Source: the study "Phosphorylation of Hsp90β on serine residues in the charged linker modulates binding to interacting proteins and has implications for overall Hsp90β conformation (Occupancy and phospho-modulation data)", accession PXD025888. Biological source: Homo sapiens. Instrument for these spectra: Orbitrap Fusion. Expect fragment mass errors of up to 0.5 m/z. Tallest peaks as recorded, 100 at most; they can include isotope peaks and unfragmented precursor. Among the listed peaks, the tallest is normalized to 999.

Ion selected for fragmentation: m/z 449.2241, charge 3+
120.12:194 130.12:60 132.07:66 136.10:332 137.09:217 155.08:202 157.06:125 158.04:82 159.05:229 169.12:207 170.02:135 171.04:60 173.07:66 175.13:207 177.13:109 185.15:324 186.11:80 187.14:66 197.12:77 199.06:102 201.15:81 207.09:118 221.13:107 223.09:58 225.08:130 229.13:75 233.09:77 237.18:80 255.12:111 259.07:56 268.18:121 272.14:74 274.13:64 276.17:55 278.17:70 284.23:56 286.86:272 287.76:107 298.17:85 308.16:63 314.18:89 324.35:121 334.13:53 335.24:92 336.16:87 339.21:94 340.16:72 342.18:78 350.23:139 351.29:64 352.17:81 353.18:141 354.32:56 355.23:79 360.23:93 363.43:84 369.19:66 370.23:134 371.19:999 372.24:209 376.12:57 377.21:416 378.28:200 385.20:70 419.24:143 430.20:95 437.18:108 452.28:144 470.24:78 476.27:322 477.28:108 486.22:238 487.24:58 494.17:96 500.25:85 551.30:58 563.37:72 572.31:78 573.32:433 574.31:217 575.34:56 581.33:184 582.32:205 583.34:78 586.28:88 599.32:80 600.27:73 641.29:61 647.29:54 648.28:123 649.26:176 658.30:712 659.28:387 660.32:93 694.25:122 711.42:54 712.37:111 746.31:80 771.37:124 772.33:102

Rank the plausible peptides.
1. LVHSYPYDWR[+10.0083] (prob. 99%)

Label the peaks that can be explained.
136.10 = imm. Y; 159.05 = imm. W; 185.15 = y_1; 350.23 = b_3; 353.18 = y_2-H2O; 371.19 = y_2; 372.24 = y_2 M+1; 419.24 = b_4-H2O; 437.18 = b_4; 486.22 = y_3; 487.24 = y_3 M+1; 581.33 = b_9^2+; 649.26 = y_4; 746.31 = y_5

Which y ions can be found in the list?
y1, y2, y3, y4 and y5.

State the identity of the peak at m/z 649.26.
m/z 649.26 is assigned as y_4, that is, the last 4 residues (YDWR), charge 1+.

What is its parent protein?
Isoleucine--tRNA ligase, mitochondrial (IARS2, Q9NSE4), residues 459 to 468.